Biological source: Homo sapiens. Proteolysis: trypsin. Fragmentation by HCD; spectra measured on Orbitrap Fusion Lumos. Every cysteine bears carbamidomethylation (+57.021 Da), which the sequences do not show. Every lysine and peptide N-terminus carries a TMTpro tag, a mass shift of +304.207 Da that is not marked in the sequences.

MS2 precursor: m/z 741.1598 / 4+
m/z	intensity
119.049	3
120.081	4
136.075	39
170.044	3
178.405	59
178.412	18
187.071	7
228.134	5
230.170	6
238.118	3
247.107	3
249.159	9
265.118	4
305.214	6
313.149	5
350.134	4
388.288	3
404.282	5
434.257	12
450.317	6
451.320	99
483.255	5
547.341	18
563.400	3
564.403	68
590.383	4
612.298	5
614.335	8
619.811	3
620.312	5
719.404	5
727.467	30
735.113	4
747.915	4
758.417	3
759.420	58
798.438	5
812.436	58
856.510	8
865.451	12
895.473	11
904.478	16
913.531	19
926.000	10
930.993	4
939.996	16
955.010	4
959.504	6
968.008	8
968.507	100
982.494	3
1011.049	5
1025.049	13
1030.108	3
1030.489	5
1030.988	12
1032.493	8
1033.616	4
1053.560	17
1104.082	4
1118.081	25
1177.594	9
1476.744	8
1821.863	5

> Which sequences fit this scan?
ELPDPSQRPLGEPSAGLGEYLK
How sure: 0.99

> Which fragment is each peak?
968.507  b16 2+
451.320  y1
564.403  y2
812.436  b12 2+
759.420  b4
136.075  Y immonium
727.467  y3
1118.081  b19 2+
913.531  y5
547.341  b2
1053.560  b18 2+
939.996  b15 2+
904.478  b14 2+
1025.049  b17 2+
434.257  b1
895.473  b14-H2O 2+
614.335  b8 2+
856.510  y4
187.071  GE internal
305.214  cleaved tag
959.504  b16-H2O 2+
483.255  PSAGLG internal
719.404  b10 2+
228.134  GLG internal
313.149  PSQ internal
747.915  b11 2+
930.993  b15-H2O 2+
350.134  GEY internal

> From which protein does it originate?
Chromobox protein homolog 8 (CBX8, Q9HC52), residues 206 to 227.

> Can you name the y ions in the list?
y1, y2, y3, y4 and y5.